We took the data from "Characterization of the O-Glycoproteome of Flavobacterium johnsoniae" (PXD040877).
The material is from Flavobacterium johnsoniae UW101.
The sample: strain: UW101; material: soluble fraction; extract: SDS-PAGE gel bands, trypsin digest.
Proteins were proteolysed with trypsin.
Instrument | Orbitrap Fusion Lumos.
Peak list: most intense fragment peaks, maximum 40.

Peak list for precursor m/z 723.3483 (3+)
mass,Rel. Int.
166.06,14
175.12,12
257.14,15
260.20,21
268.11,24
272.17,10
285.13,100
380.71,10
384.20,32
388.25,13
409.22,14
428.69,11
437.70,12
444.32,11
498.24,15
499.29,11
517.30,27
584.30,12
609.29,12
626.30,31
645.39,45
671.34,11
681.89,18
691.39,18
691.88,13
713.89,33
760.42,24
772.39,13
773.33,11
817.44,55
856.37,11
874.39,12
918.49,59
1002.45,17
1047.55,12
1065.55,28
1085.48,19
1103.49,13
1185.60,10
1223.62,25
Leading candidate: not identified
Measured neutral mass: 2167.023 Da